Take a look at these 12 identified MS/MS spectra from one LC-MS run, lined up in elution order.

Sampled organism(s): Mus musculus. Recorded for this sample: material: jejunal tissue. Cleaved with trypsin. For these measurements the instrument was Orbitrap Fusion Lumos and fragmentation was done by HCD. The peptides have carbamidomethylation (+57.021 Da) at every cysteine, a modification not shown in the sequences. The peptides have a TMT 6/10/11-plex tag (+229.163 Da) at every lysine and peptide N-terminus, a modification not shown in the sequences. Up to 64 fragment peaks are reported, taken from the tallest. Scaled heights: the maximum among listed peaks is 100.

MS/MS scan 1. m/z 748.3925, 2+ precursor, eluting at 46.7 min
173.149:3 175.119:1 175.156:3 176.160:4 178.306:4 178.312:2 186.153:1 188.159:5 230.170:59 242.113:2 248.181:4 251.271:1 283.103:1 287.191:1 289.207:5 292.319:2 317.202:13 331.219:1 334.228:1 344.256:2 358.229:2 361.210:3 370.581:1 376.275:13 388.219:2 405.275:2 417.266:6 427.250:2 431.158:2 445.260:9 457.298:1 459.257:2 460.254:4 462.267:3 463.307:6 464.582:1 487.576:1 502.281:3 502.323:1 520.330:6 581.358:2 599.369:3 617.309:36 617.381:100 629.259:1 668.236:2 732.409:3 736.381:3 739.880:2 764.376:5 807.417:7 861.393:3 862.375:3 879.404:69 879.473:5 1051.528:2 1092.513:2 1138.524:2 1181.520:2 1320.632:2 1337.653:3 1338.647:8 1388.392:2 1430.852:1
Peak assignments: y1+ (376.275) | y2+ (463.307) | y3+ (520.330) | y4+ (617.381) | y5+ (732.409) | y6+ (879.473) | y8+ (1051.528) | b1+ (317.202) | b2+ (445.260) | b3+ (502.281) | b4+ (617.309) | b5+ (764.376) | b6+ (879.404) | y3-H2O+ (502.323) | y4-H2O+ (599.369) | b2-H2O+ (427.250) | b6-H2O+ (861.393) | b6-NH3+ (862.375) | a1+ (289.207) | a2+ (417.266) | a5+ (736.381) | parent-NH3++ (739.880) | internal PGS (242.113) | intact tag (230.170)
Possible sequences:
#1 SQGDFDPGSK: very high
Molecular formula: C59[13C]8H104N14[15N]2O22
Calculated monoisotopic mass: 1494.7720 Da
Matched intensity: 79%
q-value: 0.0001

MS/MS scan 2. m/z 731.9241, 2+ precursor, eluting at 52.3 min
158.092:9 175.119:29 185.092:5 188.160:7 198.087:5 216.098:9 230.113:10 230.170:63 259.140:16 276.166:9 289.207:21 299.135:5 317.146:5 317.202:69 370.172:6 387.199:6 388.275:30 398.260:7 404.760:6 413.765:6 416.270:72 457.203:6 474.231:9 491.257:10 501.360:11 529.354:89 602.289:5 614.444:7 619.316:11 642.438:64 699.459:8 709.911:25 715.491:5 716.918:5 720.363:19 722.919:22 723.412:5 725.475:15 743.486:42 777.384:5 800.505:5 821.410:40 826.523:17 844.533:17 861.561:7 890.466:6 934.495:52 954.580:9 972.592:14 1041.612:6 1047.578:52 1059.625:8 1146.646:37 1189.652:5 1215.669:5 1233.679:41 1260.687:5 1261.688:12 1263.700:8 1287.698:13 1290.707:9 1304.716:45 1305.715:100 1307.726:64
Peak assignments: y1+ (175.119) | y2+ (276.166) | y4+ (491.257) | y5+ (619.316) | y6+ (720.363) | y7+ (821.410) | y8+ (934.495) | y9+ (1047.578) | y10+ (1146.646) | b1+ (317.202) | b2+ (416.270) | b3+ (529.354) | b4+ (642.438) | b5+ (743.486) | b6+ (844.533) | b7+ (972.592) | b8+ (1059.625) | y1-NH3+ (158.092) | y2-NH3+ (259.140) | y3-NH3+ (387.199) | y4-NH3+ (474.231) | y5-NH3+ (602.289) | b2-H2O+ (398.260) | b5-H2O+ (725.475) | b6-H2O+ (826.523) | b7-H2O+ (954.580) | b8-H2O+ (1041.612) | a1+ (289.207) | a2+ (388.275) | a3+ (501.360) | a4+ (614.444) | a5+ (715.491) | parent-H2O++ (722.919) | parent-NH3++ (723.412) | internal QS-H2O (198.087) | internal QS (216.098) | internal TQ (230.113) | internal TQS-H2O (299.135) | internal TQS (317.146) | intact tag (230.170)
Possible sequences:
#1 SVLLTTQSQTR: very high
Molecular formula: C59[13C]4H112N17[15N]O21
Calculated monoisotopic mass: 1461.8354 Da
Matched intensity: 70%
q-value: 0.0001

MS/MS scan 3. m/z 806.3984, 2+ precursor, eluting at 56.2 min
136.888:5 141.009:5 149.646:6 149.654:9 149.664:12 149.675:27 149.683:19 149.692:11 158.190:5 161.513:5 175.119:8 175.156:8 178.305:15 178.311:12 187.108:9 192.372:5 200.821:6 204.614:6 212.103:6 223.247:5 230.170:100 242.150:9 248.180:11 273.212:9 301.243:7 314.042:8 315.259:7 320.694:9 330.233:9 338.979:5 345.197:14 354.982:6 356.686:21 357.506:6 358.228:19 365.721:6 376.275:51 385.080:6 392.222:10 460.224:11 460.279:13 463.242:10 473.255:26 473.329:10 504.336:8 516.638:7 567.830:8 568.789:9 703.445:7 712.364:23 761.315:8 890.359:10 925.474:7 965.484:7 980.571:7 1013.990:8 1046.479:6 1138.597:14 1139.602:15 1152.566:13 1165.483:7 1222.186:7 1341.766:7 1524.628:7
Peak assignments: y1+ (376.275) | y3+ (504.336) | y9+ (1152.566) | b1+ (345.197) | b2+ (460.224) | b5+ (761.315) | b6+ (890.359) | b9+ (1165.483) | intact tag (230.170)
Possible sequences:
#1 DDGEDEFAGAK: very high
Molecular formula: C63[13C]8H108N14[15N]2O26
Calculated monoisotopic mass: 1610.7830 Da
Matched intensity: 30%
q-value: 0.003

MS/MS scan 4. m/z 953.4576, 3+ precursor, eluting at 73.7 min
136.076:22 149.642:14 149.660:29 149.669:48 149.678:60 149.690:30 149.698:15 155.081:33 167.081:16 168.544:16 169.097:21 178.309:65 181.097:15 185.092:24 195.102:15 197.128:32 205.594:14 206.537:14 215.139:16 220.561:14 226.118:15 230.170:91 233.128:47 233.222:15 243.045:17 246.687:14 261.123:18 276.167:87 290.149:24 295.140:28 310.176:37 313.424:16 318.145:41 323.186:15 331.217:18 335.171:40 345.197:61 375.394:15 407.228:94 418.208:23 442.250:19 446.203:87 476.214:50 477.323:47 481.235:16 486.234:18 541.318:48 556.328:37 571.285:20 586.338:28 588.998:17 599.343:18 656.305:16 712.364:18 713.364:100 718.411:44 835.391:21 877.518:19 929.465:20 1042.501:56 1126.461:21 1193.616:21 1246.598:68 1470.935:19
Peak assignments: y2+ (276.167) | y7+ (835.391) | y11+ (1246.598) | b1+ (345.197) | b2+ (442.250) | b3+ (541.318) | b5+ (713.364) | b8+ (1042.501) | intact tag (230.170)
Possible sequences:
#1 DPVGDSQNVLENDPSINSQTQDTR: high
Molecular formula: C113[13C]4H189N34[15N]O48
Calculated monoisotopic mass: 2857.3529 Da
Matched intensity: 27%
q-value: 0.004

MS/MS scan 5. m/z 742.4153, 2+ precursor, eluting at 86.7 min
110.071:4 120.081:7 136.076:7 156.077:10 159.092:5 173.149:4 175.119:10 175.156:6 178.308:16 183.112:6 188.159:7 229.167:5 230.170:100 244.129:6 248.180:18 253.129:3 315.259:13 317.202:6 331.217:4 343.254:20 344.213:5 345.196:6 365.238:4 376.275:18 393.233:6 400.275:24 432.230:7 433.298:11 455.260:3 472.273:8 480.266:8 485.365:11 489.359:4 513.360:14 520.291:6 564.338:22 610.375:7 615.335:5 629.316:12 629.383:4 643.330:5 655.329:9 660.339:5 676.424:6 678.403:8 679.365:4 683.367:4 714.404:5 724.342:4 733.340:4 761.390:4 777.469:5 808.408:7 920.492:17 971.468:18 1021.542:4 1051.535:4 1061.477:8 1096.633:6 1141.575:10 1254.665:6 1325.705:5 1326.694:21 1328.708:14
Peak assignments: y1+ (376.275) | y2+ (433.298) | y3+ (564.338) | y4+ (679.365) | y5+ (808.408) | y6+ (971.468) | y8+ (1141.575) | b1+ (343.254) | b2+ (400.275) | b3+ (513.360) | b4+ (676.424) | b6+ (920.492) | b7+ (1051.535) | a1+ (315.259) | a3+ (485.365) | immonium Y (136.076) | intact tag (230.170)
Possible sequences:
#1 LGIYEDMGK: very high
Molecular formula: C61[13C]8H112N12[15N]2O19S
Calculated monoisotopic mass: 1482.8158 Da
Matched intensity: 49%
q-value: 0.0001

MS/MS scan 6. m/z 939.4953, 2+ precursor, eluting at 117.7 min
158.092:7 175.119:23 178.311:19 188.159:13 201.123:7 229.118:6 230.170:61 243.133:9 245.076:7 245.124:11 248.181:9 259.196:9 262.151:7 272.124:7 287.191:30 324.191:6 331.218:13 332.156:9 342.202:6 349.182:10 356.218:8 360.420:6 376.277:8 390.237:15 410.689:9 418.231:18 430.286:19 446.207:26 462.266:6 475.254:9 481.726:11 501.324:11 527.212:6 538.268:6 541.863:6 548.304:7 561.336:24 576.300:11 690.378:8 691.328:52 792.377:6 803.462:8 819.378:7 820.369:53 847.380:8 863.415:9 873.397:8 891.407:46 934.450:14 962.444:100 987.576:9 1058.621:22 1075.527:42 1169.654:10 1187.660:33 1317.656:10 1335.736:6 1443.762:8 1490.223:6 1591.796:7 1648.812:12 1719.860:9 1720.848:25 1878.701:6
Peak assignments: y1+ (175.119) | y2+ (262.151) | y3+ (349.182) | y4+ (462.266) | y5+ (561.336) | y6+ (690.378) | y7+ (803.462) | y9+ (987.576) | y10+ (1058.621) | y11+ (1187.660) | y15+ (1591.796) | b1+ (287.191) | b2+ (418.231) | b3+ (475.254) | b4+ (576.300) | b5+ (691.328) | b6+ (820.369) | b7+ (891.407) | b8+ (962.444) | b9+ (1075.527) | b11+ (1317.656) | y1-NH3+ (158.092) | y2-NH3+ (245.124) | y3-NH3+ (332.156) | y11-H2O+ (1169.654) | b7-H2O+ (873.397) | a1+ (259.196) | a2+ (390.237) | a4+ (548.304) | a6+ (792.377) | a7+ (863.415) | a8+ (934.450) | internal LS (201.123) | internal EV (229.118) | internal IE (243.133) | internal DE (245.076) | internal EAA (272.124) | internal IEV-H2O (324.191) | internal IEV (342.202) | internal IIE (356.218) | intact tag (230.170)
Possible sequences:
#1 GMGTDEAAIIEVLSSR: very high
Molecular formula: C76[13C]4H137N20[15N]O28S
Calculated monoisotopic mass: 1876.9767 Da
Matched intensity: 75%
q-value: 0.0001

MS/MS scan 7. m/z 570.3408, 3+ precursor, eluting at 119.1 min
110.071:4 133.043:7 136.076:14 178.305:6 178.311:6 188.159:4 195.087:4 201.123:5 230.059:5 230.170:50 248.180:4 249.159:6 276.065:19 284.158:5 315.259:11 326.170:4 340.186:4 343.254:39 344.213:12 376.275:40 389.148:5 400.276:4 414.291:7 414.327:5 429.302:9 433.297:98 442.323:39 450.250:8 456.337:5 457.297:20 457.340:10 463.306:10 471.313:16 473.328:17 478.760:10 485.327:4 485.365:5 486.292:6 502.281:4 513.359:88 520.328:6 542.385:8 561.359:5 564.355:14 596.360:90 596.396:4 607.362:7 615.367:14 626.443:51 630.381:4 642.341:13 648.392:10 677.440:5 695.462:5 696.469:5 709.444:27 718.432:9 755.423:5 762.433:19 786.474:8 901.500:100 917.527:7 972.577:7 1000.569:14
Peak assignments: y1+ (376.275) | y2+ (433.297) | y3+ (596.360) | y4+ (709.444) | b1+ (343.254) | b2+ (442.323) | b3+ (513.359) | b4+ (626.443) | b5+ (786.474) | b6+ (901.500) | b7+ (1000.569) | a1+ (315.259) | a2+ (414.327) | a3+ (485.365) | a7+ (972.577) | internal CD (276.065) | internal LCD (389.148) | immonium C(cam) (133.043) | immonium Y (136.076) | intact tag (230.170)
Possible sequences:
#1 LVALCDVLYGK: very high
Molecular formula: C73[13C]8H135N15[15N]2O20S
Calculated monoisotopic mass: 1707.9999 Da
Matched intensity: 68%
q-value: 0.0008

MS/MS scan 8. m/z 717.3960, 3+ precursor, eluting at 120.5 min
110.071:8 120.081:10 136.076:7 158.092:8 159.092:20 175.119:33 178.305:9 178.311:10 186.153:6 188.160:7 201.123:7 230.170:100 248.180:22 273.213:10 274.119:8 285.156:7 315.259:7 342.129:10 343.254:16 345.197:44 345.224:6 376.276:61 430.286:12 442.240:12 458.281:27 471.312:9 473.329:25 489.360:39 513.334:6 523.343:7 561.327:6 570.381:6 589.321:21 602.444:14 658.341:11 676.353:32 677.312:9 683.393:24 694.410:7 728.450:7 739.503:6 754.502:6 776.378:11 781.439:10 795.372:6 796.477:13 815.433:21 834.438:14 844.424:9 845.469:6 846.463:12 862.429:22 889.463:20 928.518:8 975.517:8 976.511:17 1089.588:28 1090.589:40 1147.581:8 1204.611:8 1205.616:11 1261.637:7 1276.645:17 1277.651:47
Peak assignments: y1+ (376.276) | y2+ (473.329) | y5+ (728.450) | b1+ (345.197) | b4+ (677.312) | b5+ (776.378) | b6+ (889.463) | immonium F (120.081) | intact tag (230.170)
Possible sequences:
#1 DNMSVILICFPSAPK: very high
Molecular formula: C91[13C]8H162N20[15N]2O26S2
Calculated monoisotopic mass: 2149.1681 Da
Matched intensity: 27%
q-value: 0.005
Apparently also in the isolation window: DLEEVLNSELSGNFK, charge 3, m/z 718.06; its peaks: b2+ (458.281) | y2+ (523.343) | y4+ (694.410) | y5+ (781.439) | b5+ (815.433) | b6+ (928.518)

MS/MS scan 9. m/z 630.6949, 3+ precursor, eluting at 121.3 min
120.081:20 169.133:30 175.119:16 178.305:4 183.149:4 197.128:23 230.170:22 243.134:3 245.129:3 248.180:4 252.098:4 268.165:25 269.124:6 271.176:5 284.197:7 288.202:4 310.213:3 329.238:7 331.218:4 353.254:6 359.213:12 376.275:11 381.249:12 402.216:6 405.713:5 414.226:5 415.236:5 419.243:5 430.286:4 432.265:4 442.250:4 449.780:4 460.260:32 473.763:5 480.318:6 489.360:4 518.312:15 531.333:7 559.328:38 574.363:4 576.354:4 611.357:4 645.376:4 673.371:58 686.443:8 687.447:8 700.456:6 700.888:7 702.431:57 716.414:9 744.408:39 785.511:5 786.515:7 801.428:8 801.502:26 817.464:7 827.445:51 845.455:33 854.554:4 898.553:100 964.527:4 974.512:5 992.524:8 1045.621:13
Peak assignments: y1+ (175.119) | y2+ (288.202) | y3+ (419.243) | y4+ (518.312) | y6+ (702.431) | y7+ (801.502) | y8+ (898.553) | y8++ (449.780) | y9+ (1045.621) | b1+ (359.213) | b2+ (460.260) | b3+ (559.328) | b4+ (673.371) | b5+ (744.408) | b6+ (845.455) | b7+ (992.524) | y2-NH3+ (271.176) | y3-NH3+ (402.216) | b2-H2O+ (442.250) | b6-H2O+ (827.445) | b7-H2O+ (974.512) | a1+ (331.218) | a2+ (432.265) | a3+ (531.333) | a4+ (645.376) | a5+ (716.414) | a6+ (817.464) | a7+ (964.527) | internal PV-CO (169.133) | internal PV (197.128) | internal FP (245.129) | internal PVA (268.165) | internal VAI (284.197) | internal PVAI (381.249) | internal FPVA (415.236) | internal PVAIV (480.318) | internal PVAIVM (611.357) | immonium F (120.081) | intact tag (230.170)
Possible sequences:
#1 ETVNATFPVAIVMLR: very high
Molecular formula: C83[13C]4H145N20[15N]O23S
Calculated monoisotopic mass: 1889.0647 Da
Matched intensity: 84%
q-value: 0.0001

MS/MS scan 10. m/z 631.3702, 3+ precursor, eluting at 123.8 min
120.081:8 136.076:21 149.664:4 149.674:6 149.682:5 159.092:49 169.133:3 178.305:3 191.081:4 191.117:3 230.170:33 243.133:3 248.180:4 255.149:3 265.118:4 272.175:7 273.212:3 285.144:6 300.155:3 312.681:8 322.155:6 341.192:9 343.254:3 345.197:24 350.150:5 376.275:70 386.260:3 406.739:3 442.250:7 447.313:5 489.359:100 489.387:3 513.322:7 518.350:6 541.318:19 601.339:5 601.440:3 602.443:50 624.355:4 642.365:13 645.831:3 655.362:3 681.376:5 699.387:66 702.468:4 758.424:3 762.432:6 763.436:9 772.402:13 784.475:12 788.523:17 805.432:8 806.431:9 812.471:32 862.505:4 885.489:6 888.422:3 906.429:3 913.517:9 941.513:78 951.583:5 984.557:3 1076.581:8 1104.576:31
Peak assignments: y1+ (376.275) | y2+ (489.359) | y3+ (602.443) | y4+ (788.523) | y5+ (951.583) | b1+ (345.197) | b2+ (442.250) | b3+ (541.318) | b4+ (642.365) | b5+ (699.387) | b6+ (812.471) | b7+ (941.513) | b8+ (1104.576) | b4-H2O+ (624.355) | b5-H2O+ (681.376) | a3+ (513.322) | a6+ (784.475) | a7+ (913.517) | a8+ (1076.581) | internal IE (243.133) | internal GIE (300.155) | internal YW-CO (322.155) | internal YW (350.150) | immonium Y (136.076) | immonium W (159.092) | intact tag (230.170)
Possible sequences:
#1 DPVTGIEYWIIK: very high
Molecular formula: C85[13C]8H144N16[15N]2O23
Calculated monoisotopic mass: 1891.0861 Da
Matched intensity: 79%
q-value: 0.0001

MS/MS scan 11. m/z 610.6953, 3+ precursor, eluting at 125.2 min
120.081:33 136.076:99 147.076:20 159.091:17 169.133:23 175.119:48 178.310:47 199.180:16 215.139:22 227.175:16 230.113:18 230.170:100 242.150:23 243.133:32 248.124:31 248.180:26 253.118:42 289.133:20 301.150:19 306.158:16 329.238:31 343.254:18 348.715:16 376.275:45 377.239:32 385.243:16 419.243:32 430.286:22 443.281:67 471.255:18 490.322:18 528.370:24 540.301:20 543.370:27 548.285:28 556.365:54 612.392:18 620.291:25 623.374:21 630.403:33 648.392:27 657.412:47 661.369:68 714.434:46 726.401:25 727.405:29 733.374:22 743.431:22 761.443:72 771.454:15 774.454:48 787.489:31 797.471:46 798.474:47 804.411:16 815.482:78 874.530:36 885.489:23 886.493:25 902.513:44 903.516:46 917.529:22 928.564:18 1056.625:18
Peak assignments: y1+ (175.119) | y2+ (306.158) | y3+ (419.243) | y4+ (548.285) | y5+ (661.369) | y6+ (774.454) | y7+ (902.513) | b1+ (329.238) | b2+ (443.281) | b3+ (556.365) | b4+ (657.412) | b5+ (714.434) | b6+ (815.482) | b7+ (928.564) | b8+ (1056.625) | y2-NH3+ (289.133) | y7-NH3+ (885.489) | b6-H2O+ (797.471) | a3+ (528.370) | a6+ (787.489) | intact tag (230.170) | b6-H2O+ iso1 (798.474) | y7-NH3+ iso1 (886.493) | y7+ iso1 (903.516)
Possible sequences:
#1 VNLTGTIQLLEIMR: very high
Molecular formula: C78[13C]4H145N20[15N]O23S
Calculated monoisotopic mass: 1829.0647 Da
Matched intensity: 48%
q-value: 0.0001

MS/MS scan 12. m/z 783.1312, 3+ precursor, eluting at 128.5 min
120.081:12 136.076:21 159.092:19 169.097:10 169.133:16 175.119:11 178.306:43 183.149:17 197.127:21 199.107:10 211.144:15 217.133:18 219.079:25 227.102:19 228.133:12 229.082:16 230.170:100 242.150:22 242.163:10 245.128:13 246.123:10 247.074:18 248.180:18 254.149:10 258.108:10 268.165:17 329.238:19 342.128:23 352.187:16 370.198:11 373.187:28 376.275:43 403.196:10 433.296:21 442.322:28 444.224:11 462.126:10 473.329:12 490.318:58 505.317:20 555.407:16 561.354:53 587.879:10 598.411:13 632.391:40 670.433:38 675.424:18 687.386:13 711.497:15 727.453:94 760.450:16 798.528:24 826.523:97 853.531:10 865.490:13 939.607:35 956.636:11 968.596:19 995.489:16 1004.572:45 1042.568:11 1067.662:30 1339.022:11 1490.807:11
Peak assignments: y1+ (376.275) | y2+ (433.296) | y3+ (490.318) | y4+ (561.354) | y5+ (632.391) | y6+ (760.450) | y8+ (1004.572) | b1+ (329.238) | b2+ (442.322) | b3+ (555.407) | b4+ (670.433) | b5+ (727.453) | b6+ (826.523) | b7+ (939.607) | b8+ (1067.662) | a6+ (798.528) | internal LP-CO (183.149) | internal LP (211.144) | internal PF-CO (217.133) | internal LQ (242.150) | internal PF (245.128) | internal PFQ (373.187) | internal PFQA (444.224) | immonium F (120.081) | immonium Y (136.076) | intact tag (230.170)
Possible sequences:
#1 VLIDGVLQYLPFQAAGGK: very high
Molecular formula: C105[13C]8H181N23[15N]2O28
Calculated monoisotopic mass: 2346.3717 Da
Matched intensity: 62%
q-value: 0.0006